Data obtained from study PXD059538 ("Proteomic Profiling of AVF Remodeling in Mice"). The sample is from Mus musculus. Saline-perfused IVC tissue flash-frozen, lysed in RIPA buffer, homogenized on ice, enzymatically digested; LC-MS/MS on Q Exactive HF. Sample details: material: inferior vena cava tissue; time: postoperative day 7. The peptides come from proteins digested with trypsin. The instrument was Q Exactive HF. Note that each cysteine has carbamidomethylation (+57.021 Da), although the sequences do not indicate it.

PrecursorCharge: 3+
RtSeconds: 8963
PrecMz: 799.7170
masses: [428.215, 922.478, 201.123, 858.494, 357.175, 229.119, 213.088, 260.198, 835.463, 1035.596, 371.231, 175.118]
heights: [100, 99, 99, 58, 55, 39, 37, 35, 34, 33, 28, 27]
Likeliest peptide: DLQAICGLSCDELSSM(ox)VLELK (0.90)
Monoisotopic mass: 2396.1273 Da | Explained intensity: 70% | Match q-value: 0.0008 | From protein: Thrombospondin-1 (Thbs1, P35441) | Residues: 265-285 | Protein's organism: Mus musculus | Order not shown by the fragments: D1-L2, I5-S14, S15-E19, L20-K21
Fragment assignments:
201.123  a2
229.119  b2
260.198  y2
357.175  b3
371.231  y3-H2O
428.215  b4
835.463  y7
858.494  y8-CH4SO